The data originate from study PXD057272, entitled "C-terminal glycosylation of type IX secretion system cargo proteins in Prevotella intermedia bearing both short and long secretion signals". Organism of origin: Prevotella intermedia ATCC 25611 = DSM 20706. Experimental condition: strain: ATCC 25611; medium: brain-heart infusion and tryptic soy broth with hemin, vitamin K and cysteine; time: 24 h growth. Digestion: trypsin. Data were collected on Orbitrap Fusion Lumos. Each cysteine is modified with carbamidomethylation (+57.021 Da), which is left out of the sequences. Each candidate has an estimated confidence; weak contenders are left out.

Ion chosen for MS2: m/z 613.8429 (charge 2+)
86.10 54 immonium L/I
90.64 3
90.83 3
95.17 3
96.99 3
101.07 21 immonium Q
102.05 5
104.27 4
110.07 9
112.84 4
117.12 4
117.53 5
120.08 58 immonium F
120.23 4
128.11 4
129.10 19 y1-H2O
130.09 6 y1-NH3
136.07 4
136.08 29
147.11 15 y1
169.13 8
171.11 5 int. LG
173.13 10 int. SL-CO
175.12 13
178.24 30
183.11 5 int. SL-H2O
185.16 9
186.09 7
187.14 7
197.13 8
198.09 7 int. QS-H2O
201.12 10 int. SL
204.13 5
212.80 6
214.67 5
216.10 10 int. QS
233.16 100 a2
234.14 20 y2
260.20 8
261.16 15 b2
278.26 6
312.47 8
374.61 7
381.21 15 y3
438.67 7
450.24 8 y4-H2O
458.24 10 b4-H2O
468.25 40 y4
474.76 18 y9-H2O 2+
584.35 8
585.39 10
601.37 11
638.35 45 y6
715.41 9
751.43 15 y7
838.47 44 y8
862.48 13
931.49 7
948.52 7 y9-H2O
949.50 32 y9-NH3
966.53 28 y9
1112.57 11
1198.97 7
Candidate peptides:
  FIQSLGISFSK (99%)
Modified residues: none
Explained intensity: 68%
Bonds covered: 8 of 10
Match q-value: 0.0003
Observed mass: 1225.671 Da
Order not shown by the fragments: F1-I2, G6-I7